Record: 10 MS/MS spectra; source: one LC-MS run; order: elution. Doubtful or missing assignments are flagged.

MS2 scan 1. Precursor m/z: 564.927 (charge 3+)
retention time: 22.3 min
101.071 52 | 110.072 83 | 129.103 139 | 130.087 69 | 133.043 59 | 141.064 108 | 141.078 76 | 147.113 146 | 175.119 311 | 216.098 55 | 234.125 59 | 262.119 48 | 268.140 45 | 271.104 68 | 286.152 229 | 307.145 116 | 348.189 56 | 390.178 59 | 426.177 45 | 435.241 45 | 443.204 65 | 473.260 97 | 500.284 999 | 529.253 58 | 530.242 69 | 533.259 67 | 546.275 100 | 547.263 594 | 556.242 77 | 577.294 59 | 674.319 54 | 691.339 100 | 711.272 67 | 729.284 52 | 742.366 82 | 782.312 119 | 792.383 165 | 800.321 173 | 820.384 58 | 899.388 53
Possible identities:
1) SDNHSSTAVTNTQSNK as its M+2 isotope | very high
Peak labels: imm. Q 101.071, imm. H 110.072, y1-H2O 129.103, y1-NH3 130.087, y1 147.113, b5++ 271.104, y3 348.189, NHSS internal 426.177, y5 577.294, y6-NH3 674.319, y6 691.339, b7-H2O 711.272, b7 729.284, b8-H2O 782.312, y7 792.383, b8 800.321, b9 899.388

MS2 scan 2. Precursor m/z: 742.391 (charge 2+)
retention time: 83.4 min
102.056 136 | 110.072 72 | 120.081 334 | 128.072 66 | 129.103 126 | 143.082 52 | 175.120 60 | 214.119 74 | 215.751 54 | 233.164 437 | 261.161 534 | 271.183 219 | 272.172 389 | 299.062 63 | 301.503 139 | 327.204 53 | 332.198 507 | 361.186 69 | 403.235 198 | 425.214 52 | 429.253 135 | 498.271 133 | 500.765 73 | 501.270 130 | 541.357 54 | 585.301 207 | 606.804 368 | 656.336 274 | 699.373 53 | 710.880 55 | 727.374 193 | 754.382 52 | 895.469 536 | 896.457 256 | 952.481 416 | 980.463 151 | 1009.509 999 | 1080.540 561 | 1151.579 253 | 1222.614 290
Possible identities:
1) FLAAAGGPAAASPEPR as its M+1 isotope | very high
Peak labels: imm. E 102.056, imm. F 120.081, AA internal 143.082, y1 175.120, AAA internal 214.119, a2 233.164, b2 261.161, y2 272.172, LAAA internal 327.204, b3 332.198, b4 403.235, y4 498.271, y5 585.301, y6 656.336, y7 727.374, y9 895.469, y10 952.481, y11 1009.509, y12 1080.540, y13 1151.579, y14 1222.614

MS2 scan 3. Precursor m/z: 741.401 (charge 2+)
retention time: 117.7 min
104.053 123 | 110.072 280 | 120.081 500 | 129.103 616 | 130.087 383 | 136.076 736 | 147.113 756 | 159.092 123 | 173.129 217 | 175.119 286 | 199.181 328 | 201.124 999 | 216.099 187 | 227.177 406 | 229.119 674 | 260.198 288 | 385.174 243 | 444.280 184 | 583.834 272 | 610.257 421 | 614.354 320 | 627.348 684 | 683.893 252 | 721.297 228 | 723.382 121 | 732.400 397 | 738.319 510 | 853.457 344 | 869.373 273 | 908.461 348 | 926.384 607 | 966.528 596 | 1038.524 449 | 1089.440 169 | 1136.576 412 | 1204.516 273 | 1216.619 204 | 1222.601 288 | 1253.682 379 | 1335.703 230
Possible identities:
1) DLSSIIH(cam)TNPSLK | moderate
Peak labels: imm. H 110.072, y1-H2O 129.103, y1-NH3 130.087, y1 147.113, II-CO internal 199.181, a2 201.124, TN internal 216.099, II internal 227.177, b2 229.119, y2 260.198, b4-H2O 385.174, y4 444.280, y10++ 583.834, y11++ 627.348, y12++ 683.893, precursor-H2O++ 732.400, y7 853.457, y8 966.528, b9 1038.524, b11 1222.601, y11 1253.682, b12 1335.703

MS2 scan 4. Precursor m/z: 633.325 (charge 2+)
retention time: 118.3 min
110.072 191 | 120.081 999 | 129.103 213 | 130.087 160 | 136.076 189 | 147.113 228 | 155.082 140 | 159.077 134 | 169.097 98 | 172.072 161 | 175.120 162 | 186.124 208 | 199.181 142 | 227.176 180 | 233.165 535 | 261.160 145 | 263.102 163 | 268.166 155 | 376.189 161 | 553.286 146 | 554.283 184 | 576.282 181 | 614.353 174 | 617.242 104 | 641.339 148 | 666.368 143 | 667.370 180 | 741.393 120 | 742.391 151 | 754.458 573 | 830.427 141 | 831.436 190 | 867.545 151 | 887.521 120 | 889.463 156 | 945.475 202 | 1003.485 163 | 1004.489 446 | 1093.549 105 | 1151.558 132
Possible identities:
1) LFDFTHDLQK as its M+2 isotope | low
Peak labels: imm. H 110.072, imm. F 120.081, y1-H2O 129.103, y1-NH3 130.087, y1 147.113, a2 233.165, b2 261.160, b3 376.189, y6 741.393, y6 isotope 742.391, y8 1003.485, y8 isotope 1004.489

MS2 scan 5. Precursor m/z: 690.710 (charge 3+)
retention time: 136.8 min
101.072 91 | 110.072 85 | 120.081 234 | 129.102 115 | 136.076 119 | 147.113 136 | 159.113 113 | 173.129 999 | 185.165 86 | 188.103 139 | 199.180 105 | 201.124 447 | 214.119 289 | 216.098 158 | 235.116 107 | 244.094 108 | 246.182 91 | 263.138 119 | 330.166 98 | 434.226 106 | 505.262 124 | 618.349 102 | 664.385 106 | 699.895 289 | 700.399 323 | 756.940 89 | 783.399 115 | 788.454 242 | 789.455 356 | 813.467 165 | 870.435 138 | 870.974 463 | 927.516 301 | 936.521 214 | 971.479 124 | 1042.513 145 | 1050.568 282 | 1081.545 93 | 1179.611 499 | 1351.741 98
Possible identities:
1) NTIN(deam)NIAVRPGLEGYALPR as its M+1 isotope | low
Peak labels: imm. Y 136.076, a2 188.103, b2 216.098, TIN(deam) internal 330.166, y12++ 664.385, y13++ 699.895, y13++ isotope 700.399, y15++ 813.467, y16++ 870.974, y17++ 927.516

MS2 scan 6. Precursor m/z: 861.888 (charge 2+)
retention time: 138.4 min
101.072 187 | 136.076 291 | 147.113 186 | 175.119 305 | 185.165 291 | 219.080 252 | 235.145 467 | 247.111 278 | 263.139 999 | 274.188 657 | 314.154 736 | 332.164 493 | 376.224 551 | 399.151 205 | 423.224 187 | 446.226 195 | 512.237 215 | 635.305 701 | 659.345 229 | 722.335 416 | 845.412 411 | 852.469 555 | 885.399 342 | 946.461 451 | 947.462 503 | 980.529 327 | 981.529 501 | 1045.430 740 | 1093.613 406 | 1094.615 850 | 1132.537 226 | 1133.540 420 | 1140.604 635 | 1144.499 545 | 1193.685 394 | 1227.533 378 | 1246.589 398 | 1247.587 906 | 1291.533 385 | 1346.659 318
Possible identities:
1) MSLVM(ox)VC(cam)YSPDFEK as its M+1 isotope | very high
Peak labels: imm. Y 136.076, y1 147.113, b2 219.080, b3-H2O 314.154, b3 332.164, y3 423.224, y5 635.305, y6 722.335, y7 885.399, y8 1045.430, y9 1144.499, y10-CH4SO 1227.533, y10 1291.533

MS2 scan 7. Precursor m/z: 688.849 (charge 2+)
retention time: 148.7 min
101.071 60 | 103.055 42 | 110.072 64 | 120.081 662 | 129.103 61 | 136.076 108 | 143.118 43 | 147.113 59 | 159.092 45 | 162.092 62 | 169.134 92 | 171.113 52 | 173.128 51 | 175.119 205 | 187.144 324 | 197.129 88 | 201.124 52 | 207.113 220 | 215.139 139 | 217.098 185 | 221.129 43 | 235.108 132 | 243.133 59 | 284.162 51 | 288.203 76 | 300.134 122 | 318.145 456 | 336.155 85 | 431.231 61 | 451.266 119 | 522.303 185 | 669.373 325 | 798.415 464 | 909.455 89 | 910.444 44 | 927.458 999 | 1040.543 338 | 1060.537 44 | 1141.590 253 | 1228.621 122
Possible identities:
1) FSTIEEFAYIR as its M+1 isotope | very high
Peak labels: imm. F 120.081, imm. Y 136.076, y1 175.119, TI-CO internal 187.144, TI-H2O internal 197.129, a2 207.113, TI internal 215.139, b2-H2O 217.098, b2 235.108, IE internal 243.133, y2 288.203, b3-H2O 318.145, b3 336.155, b4-H2O 431.231, y3 451.266, y4 522.303, y5 669.373, y6 798.415, y7-H2O 909.455, y7 927.458, y8 1040.543, y9 1141.590, y10 1228.621

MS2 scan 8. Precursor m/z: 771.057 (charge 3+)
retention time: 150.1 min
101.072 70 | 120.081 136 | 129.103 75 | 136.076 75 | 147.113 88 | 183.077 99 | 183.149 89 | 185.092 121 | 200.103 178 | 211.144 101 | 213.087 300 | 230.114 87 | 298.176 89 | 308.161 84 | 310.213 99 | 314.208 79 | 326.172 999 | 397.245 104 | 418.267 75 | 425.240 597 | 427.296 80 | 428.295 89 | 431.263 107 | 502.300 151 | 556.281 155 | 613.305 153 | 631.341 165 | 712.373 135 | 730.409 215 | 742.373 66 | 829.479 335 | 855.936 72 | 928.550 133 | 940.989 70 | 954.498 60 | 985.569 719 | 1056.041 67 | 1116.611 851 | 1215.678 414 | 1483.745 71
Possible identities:
1) AQTEGINISEEALNHLGDIGTK as its M+1 isotope | high
Peak labels: imm. Q 101.072, y1-H2O 129.103, y1 147.113, b2-NH3 183.077, b2 200.103, y4 418.267, y14++ 742.373, y16++ 855.936, y18++ 940.989, y9 954.498, y20++ 1056.041, y14 1483.745

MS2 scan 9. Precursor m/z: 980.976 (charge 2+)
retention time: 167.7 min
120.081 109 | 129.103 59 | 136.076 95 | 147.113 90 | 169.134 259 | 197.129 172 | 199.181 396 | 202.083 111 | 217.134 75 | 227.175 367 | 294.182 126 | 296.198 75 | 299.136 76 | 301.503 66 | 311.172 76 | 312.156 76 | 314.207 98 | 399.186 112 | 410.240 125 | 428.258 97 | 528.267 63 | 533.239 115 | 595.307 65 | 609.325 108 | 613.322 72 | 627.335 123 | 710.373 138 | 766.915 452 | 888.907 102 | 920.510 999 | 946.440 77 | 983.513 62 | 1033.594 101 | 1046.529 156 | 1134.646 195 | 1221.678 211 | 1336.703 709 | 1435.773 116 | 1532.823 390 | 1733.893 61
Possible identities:
1) LAPFTDEQLYMEQFTK | low
Peak labels: imm. F 120.081, y1-H2O 129.103, imm. Y 136.076, y1 147.113, y14++ 888.907, y7 946.440

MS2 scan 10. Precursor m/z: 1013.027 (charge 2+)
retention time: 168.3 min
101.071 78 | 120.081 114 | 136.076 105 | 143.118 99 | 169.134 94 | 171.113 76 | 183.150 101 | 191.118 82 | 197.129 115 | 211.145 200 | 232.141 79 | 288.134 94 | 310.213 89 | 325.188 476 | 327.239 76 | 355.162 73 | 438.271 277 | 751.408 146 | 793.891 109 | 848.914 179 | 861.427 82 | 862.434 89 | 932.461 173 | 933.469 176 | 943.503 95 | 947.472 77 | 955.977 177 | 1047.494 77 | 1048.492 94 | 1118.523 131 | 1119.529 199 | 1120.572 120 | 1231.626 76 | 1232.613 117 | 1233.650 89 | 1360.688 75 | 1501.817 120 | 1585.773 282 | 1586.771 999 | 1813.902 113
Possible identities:
1) IPVQPEQLADAGFYYVGR as its M+2 isotope | moderate
2) IPVQPEQ(deam)LADAGFYYVGR as its M+1 isotope | very low
The 1 Da shift has two readings: isotope or deamidation.
Peak labels, taking the likeliest candidate: imm. Q 101.071, imm. F 120.081, imm. Y 136.076, a2 183.150, b2 211.145, y2 232.141, b3 310.213, PVQ internal 325.188, QPE internal 355.162, b4 438.271, y15-NH3++ 848.914, y7 861.427, y7 isotope 862.434, y8 932.461, y8 isotope 933.469, y9 1047.494, y9 isotope 1048.492, y10 1118.523, y10 isotope 1119.529, y11 1231.626, y14 1585.773, y14 isotope 1586.771

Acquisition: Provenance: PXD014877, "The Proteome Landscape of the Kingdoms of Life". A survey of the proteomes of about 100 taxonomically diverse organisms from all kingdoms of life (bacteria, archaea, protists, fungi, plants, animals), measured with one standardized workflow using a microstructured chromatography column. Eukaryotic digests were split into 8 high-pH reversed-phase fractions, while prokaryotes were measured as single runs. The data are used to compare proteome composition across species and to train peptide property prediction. The sample: organism: Gallus gallus; fraction: high-pH fraction 7. Digestion was done with trypsin. The mass spectrometer used was Q Exactive, with HCD as the fragmentation method.